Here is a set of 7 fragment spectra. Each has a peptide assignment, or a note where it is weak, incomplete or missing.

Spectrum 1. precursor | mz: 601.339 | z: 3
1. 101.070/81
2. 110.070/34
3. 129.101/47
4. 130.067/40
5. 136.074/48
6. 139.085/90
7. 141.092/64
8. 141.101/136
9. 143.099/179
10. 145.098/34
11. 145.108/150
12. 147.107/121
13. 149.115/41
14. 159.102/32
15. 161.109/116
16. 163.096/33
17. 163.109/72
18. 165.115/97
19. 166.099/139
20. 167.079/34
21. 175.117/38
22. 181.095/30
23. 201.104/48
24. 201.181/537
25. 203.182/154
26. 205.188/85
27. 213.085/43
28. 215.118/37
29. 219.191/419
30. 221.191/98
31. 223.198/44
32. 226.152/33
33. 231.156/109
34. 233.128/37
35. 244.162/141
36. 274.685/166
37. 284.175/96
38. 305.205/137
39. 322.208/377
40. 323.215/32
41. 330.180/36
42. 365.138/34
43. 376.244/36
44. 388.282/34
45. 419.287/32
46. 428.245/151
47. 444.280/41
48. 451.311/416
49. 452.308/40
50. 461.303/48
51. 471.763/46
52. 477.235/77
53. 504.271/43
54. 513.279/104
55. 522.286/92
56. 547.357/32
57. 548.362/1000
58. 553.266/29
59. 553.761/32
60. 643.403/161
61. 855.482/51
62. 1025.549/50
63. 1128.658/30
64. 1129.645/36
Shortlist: {"(itraq8)-LQPLPFSS(ph)PK(itraq8)": "about even, 55%", "(itraq8)-LQPLPFS(ph)SPK(itraq8)": "less likely, 25%"}
Marked peaks under the best match:
548.36,y2
451.31,y1
274.69,y2++
643.40,b3
101.07,imm. Q

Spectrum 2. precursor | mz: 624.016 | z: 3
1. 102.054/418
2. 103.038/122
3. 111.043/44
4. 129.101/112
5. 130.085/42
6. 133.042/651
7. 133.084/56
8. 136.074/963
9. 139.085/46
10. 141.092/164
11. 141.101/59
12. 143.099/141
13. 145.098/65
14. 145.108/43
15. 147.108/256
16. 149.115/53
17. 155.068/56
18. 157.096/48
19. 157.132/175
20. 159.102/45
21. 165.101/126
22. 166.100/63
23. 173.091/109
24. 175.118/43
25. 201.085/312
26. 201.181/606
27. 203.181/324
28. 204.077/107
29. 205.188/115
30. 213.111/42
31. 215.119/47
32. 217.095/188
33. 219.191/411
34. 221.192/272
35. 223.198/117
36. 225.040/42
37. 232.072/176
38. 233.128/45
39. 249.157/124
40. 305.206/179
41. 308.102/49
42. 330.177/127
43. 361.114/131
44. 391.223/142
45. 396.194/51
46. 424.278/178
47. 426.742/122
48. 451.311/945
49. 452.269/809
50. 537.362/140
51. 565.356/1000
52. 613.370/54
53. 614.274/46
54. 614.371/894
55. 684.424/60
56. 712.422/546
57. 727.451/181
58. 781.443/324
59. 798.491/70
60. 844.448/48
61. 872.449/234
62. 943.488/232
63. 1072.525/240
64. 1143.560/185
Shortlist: {"(itraq8)-FLFC(cam)AEAIYK(itraq8)": "almost certain, 99%"}
Marked peaks:
565.36,b2
136.07,imm. Y
451.31,y1
614.37,y2
452.27,b1
133.04,imm. C(cam)
712.42,b3
102.05,imm. E
201.09,int. AE
1072.53,b6
872.45,b4
943.49,b5
1143.56,b7
727.45,y3
305.21,intact tag
424.28,a1
232.07,int. C(cam)A
537.36,a2
361.11,int. C(cam)AE
173.09,int. AE-CO
204.08,int. C(cam)A-CO
798.49,y4
684.42,a3
308.10,int. FC(cam)

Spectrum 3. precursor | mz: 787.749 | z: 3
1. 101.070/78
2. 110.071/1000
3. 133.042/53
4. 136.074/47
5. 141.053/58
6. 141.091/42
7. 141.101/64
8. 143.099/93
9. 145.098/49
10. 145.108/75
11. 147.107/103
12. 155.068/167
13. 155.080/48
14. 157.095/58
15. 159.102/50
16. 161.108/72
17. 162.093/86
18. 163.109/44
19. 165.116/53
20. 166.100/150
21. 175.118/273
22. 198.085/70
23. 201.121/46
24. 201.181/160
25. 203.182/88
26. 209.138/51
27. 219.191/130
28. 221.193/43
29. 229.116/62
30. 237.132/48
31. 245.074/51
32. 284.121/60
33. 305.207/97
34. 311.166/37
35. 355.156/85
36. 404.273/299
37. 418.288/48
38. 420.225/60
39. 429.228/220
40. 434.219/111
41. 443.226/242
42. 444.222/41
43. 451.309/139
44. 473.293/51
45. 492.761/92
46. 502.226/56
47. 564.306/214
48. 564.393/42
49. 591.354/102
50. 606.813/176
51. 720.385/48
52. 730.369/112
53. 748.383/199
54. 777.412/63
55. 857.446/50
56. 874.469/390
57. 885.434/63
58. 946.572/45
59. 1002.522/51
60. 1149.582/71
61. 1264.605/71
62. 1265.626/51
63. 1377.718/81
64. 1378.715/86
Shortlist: {"(itraq8)-VC(cam)PSHVLDFQPGEAFVVR": "almost certain, 99%"}
Marked peaks:
110.07,imm. H
874.47,y8
404.27,b1
175.12,y1
443.23,b5++
429.23,y8-NH3++
564.31,b2
748.38,b4
606.81,b8++
730.37,y13-NH3++
434.22,b5-H2O++
591.35,y5
305.21,intact tag
492.76,b6++
1378.72,y12 13C
355.16,int. PGEA
1377.72,y12
101.07,imm. Q
1264.61,y11
1149.58,y10
885.43,b5
777.41,y7
229.12,int. LD
284.12,int. PGE
502.23,int. PGEAF
133.04,imm. C(cam)
1002.52,y9
209.14,int. HV-CO
857.45,y8-NH3
237.13,int. HV
720.39,y6
155.08,int. PG
201.12,int. LD-CO

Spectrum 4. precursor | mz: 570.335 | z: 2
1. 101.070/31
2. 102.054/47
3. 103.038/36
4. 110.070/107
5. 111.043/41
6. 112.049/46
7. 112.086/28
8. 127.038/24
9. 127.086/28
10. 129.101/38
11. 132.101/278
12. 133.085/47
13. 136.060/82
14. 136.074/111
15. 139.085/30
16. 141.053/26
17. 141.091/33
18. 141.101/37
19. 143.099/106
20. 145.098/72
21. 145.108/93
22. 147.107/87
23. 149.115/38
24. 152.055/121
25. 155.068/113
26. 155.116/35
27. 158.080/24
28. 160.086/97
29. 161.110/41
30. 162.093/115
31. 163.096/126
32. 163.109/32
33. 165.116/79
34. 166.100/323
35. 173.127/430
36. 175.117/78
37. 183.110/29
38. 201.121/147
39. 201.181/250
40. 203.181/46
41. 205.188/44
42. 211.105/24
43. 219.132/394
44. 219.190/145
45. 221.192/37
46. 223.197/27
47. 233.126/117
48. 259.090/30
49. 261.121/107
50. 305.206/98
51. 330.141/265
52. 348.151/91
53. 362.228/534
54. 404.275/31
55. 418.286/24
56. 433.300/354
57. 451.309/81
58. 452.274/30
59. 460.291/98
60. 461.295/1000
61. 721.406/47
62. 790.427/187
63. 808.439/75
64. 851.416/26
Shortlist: {"(itraq8)-GVPYSISI": "almost certain, 99%"}
Marked peaks:
461.30,b2
362.23,b1
219.13,y2
433.30,a2
132.10,y1
330.14,int. PYS-H2O
790.43,b5-H2O
201.12,y2-H2O
233.13,int. PY-CO
136.07,imm. Y
261.12,int. PY
305.21,intact tag
348.15,int. PYS
808.44,b5
721.41,b4

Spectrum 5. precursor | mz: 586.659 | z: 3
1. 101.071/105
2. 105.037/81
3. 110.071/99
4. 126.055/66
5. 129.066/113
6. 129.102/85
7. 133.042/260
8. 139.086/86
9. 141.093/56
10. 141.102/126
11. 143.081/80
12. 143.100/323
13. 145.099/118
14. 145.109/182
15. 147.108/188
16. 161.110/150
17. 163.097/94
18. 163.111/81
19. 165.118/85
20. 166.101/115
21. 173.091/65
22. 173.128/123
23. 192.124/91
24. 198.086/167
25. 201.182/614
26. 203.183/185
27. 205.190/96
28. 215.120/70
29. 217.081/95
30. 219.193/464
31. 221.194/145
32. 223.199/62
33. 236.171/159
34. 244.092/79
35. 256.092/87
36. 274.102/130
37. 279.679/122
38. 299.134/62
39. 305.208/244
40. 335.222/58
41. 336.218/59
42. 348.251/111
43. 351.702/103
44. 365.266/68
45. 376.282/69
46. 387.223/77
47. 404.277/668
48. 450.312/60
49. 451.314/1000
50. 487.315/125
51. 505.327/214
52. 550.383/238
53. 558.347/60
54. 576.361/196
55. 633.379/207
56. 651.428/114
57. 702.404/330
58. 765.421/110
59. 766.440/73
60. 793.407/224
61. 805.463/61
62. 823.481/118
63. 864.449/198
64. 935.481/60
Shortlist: not identified

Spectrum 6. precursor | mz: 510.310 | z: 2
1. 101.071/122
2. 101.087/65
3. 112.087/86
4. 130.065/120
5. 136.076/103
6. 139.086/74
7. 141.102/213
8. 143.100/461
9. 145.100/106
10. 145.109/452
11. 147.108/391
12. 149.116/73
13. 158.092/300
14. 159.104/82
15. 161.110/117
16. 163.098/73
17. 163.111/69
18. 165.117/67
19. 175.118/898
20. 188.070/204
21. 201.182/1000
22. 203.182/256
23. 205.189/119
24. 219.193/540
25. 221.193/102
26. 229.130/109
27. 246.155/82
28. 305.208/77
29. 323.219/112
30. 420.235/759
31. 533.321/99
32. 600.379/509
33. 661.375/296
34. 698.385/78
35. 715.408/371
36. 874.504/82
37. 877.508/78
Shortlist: {"(itraq8)-DVAAIAR": "about even, 55%"}
Marked peaks:
175.12,y1
420.24,b1
600.38,y6
158.09,y1-NH3
661.38,b4
229.13,y2-NH3
112.09,imm. R-NH3
246.16,y2
305.21,intact tag

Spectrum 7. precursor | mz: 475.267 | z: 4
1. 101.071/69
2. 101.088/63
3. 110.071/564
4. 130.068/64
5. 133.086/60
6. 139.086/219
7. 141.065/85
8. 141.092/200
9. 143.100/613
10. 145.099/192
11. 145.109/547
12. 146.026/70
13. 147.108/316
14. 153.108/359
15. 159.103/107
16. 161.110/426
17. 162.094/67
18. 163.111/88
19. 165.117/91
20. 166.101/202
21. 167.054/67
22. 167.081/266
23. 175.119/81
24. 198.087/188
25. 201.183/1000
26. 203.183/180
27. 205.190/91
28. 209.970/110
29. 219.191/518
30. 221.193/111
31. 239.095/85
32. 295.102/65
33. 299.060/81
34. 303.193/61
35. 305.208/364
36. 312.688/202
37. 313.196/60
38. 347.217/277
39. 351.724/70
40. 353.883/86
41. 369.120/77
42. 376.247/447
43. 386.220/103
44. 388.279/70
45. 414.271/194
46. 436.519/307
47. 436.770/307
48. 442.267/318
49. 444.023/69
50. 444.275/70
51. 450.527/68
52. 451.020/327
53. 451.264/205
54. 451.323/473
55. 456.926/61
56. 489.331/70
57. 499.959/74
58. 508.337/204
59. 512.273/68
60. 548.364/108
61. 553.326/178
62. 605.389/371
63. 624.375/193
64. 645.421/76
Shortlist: {"(itraq8)-AIVNM(ox)VQGC(cam)PGK(itraq8)": "about even, 45%"}
Marked peaks:
376.25,b1
605.39,y3
305.21,intact tag
508.34,y2
489.33,b2
101.07,imm. Q

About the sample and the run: The peptides come from proteins digested with trypsin. The measurements used Q Exactive HF as the mass spectrometer and HCD for fragmentation.